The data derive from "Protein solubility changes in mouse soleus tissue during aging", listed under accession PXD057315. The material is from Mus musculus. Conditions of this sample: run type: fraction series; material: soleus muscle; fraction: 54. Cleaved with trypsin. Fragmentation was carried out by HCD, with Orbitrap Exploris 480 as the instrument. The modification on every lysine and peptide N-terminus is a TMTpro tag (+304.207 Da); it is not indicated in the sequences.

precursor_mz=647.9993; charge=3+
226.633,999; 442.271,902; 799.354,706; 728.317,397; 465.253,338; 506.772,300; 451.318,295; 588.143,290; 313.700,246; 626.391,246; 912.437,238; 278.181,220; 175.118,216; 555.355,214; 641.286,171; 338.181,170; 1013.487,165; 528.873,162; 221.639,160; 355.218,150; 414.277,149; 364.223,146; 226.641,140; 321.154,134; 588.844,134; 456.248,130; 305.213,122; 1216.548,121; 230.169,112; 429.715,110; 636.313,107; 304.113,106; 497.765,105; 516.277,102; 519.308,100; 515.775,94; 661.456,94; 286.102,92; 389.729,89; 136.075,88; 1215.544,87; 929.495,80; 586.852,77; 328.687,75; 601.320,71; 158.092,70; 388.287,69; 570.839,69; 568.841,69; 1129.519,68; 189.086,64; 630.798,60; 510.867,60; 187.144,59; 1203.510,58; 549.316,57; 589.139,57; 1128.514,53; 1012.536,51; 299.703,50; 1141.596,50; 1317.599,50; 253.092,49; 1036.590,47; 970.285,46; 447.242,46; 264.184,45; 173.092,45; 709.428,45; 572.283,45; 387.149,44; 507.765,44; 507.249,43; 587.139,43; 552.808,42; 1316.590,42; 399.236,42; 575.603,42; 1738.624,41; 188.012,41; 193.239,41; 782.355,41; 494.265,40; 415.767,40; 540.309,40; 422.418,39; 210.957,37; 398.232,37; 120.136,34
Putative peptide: HLATSDTLASSSEYR (near certain, 99%)
Modifications: only the fixed ones
Molecular formula: C76[13C]7H133N21[15N]2O30
Calculated monoisotopic mass: 1940.9764 Da
Mass error: -0.2 ppm
Backbone bonds with an ion: 12 of 14
Source protein: Endoplasmic reticulum metallopeptidase 1 (Ermp1, Q3UVK0)
Neutral mass: 1940.976 Da
Residues the ladder does not order: S11-E13
What each peak is: y1+ (175.118), y2+ (338.181), y5+ (641.286), y6+ (728.317), y7+ (799.354), y8+ (912.437), y9+ (1013.487), y9++ (507.249), y10+ (1128.514), y11+ (1215.544), y12+ (1316.590), b1+ (442.271), b1++ (221.639), b2+ (555.355), b2++ (278.181), b3+ (626.391), b3++ (313.700), b4++ (364.223), b6+ (929.495), b6++ (465.253), b7++ (515.775), y1-NH3+ (158.092), b4-H2O+ (709.428), b4-H2O++ (355.218), b6-H2O++ (456.248), b7-H2O+ (1012.536), b7-H2O++ (506.772), a1+ (414.277), AT internal (173.092), TS internal (189.086), TSD-H2O internal (286.102), TSD internal (304.113), imm(Y) (136.075), cleaved tag (305.213), b7++ 13C (516.277), y10+ 13C (1129.519), y11+ 13C (1216.548), y12+ 13C (1317.599)